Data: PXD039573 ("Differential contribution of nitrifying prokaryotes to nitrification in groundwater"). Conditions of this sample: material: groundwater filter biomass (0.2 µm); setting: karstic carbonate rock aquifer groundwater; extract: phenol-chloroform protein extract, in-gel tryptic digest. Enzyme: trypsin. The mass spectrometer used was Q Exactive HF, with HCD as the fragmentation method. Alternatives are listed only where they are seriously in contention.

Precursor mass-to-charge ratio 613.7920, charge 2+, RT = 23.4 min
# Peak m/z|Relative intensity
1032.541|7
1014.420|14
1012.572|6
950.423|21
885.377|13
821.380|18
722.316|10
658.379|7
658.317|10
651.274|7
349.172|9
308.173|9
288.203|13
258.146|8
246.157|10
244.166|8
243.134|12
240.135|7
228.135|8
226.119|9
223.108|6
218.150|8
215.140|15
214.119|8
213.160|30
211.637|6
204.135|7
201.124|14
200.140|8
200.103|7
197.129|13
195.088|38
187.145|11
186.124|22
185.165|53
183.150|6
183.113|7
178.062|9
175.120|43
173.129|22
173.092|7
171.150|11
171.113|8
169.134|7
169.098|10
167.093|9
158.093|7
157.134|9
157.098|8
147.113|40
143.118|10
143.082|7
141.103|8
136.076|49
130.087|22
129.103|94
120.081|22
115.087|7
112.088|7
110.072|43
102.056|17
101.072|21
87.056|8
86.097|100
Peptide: VLEYAM(ox)EEAR (99%)
Modified residues: oxidation on M6
Chemical formula: C52H83N13O19S
Calculated monoisotopic mass: 1225.5649 Da
Error: +3.7 ppm
Matched intensity: 38%
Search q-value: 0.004
Measured neutral mass: 1225.569 Da
Order not shown by the fragments: V1-L2, M6-E8
Ions assigned:
ion	m/z
imm L/I	86.097
imm E	102.056
imm R-17	112.088
imm Y	136.076
y(1)-17	158.093
y(1)	175.120
a(2)	185.165
b(2)	213.160
y(2)	246.157
y(5)	651.274
y(6)-64	658.317
y(6)	722.316
y(7)-64	821.380
y(7)	885.377
y(8)-64	950.423
y(8)	1014.420